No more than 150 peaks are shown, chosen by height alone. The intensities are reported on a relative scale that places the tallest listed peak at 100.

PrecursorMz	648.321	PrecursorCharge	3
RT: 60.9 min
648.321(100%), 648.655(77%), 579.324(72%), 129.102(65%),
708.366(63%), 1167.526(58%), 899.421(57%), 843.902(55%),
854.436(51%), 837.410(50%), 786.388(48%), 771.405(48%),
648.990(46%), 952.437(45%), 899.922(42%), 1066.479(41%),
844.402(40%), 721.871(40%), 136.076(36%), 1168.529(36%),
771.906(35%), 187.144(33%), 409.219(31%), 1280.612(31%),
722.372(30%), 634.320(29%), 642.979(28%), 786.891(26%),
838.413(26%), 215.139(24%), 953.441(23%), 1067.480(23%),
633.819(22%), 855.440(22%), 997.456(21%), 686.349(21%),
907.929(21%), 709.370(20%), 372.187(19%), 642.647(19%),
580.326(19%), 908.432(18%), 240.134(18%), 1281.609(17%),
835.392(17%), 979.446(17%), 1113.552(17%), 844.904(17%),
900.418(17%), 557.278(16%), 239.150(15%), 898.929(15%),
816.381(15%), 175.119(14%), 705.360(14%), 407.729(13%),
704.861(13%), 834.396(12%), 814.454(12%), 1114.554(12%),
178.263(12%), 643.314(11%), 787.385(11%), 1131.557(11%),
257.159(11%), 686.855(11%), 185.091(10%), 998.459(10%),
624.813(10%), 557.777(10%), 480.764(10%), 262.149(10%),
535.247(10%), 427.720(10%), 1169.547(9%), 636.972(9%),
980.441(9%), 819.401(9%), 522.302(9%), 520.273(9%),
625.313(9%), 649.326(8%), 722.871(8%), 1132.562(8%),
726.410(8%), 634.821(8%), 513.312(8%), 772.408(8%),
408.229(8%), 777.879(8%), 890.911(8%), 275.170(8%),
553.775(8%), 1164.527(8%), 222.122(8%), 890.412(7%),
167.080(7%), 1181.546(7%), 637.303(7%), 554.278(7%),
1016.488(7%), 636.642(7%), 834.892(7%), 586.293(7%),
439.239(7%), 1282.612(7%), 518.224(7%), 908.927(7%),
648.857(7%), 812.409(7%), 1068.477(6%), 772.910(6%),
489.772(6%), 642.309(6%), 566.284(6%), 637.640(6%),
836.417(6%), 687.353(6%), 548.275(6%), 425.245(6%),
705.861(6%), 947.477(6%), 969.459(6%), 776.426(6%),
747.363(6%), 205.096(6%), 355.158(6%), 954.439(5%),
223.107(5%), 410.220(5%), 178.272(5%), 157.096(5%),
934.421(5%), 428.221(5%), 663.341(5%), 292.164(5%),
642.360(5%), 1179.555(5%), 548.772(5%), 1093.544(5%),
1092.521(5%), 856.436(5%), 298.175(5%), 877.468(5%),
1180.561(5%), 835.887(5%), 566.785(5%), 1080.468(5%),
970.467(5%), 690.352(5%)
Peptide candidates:
1) KQN[Deamidated]YKLTNDEEGIFSR, firm
Modifications: deamidation on N3
Theoretical neutral mass: 1941.9432 Da
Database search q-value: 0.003
Taxon: Saccharomyces cerevisiae
Observed mass: 1941.941 Da
Residues whose order the peaks leave open: none
Ions assigned:
648.321  precursor^3
648.655  precursor^3+i
579.324  y5
708.366  y6
1167.526  y10
899.421  y15-NH3^2
843.902  y14^2
837.410  y7
786.388  y13^2
648.990  precursor^3+2i
952.437  y8
899.922  y15-NH3^2+i
1066.479  y9
844.402  y14^2+i
136.076  Y immonium
1168.529  y10+i
187.144  int. LT-CO
409.219  y3
1280.612  y11
642.979  precursor-NH3^3+i
786.891  y13^2+i
838.413  y7+i
215.139  int. LT
953.441  y8+i
1067.480  y9+i
907.929  y15^2
709.370  y6+i
372.187  b3
642.647  precursor-NH3^3
580.326  y5+i
908.432  y15^2+i
240.134  b2-NH3
1281.609  y11+i
835.392  y14-NH3^2
844.904  y14^2+2i
900.418  y15-NH3^2+2i
239.150  b2-H2O
898.929  y15-H2O^2
175.119  y1
705.360  y12^2+i
704.861  y12^2
643.314  precursor-NH3^3+2i
787.385  y13^2+2i
257.159  b2
262.149  y2
535.247  b4
819.401  y7-H2O
522.302  y4
520.273  int. N[Deamidated]YKL
649.326  precursor^3+3i
777.879  y13-NH3^2
553.775  b9^2
554.278  b9^2+i
439.239  b7^2
1282.612  y11+2i
518.224  b4-NH3
908.927  y15^2+2i
1068.477  y9+2i
705.861  y12^2+2i
776.426  b6
355.158  b3-NH3
954.439  y8+2i
410.220  y3+i
934.421  y8-H2O
663.341  b5
292.164  int. YK
877.468  b7
835.887  y14-NH3^2+i
690.352  y6-H2O

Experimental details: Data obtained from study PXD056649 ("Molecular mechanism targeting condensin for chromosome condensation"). Sample: Saccharomyces cerevisiae. Experimental condition: material: recombinant Sgo1 (350-590) with Ycg1 (6-932, delta 499-555)-Brn1 (384-529); treatment: BS3 crosslinking; extract: gel band, trypsin digest. Cleavage enzyme: trypsin. What were the spectra measured on? Orbitrap Fusion Lumos.